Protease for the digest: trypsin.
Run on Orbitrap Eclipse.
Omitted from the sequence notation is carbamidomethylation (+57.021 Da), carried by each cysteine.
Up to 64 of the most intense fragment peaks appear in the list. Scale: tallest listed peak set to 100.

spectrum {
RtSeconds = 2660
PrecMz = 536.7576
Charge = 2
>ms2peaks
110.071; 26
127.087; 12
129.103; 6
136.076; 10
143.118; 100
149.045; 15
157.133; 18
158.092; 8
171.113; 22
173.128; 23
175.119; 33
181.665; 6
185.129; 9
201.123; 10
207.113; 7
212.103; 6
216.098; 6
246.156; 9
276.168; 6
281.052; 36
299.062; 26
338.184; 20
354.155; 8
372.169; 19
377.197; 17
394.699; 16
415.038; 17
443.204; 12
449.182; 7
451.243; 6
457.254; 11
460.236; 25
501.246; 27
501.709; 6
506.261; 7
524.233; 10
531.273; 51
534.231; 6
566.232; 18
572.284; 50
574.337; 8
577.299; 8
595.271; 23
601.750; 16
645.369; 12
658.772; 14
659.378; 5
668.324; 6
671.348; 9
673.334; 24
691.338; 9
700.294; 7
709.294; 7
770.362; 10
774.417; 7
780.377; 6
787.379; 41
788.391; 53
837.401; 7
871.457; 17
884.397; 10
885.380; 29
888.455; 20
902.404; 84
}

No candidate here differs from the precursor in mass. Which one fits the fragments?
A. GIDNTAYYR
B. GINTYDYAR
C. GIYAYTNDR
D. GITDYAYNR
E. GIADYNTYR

(A)
Matches among the b and y ions: 8 for A, 4 for B, 3 for C, 3 for D and 4 for E.

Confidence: very high, 99%
Peak identities: 175.119 -> y1+; 338.184 -> y2+; 501.246 -> y3+; 572.284 -> y4+; 673.334 -> y5+; 787.379 -> y6+; 902.404 -> y7+; 171.113 -> b2+; 158.092 -> y1-NH3+; 884.397 -> y7-H2O+; 885.380 -> y7-NH3+; 143.118 -> a2+; 136.076 -> imm. Y
Probable second peptide in the scan: AYHAM(+15.99)SSTHEANTMAM(+15.99)MAR (4+), giving 246.156 -> y2+; 372.169 -> b3+; 377.197 -> y3+; 443.204 -> b4+; 524.233 -> y4+; 595.271 -> y5+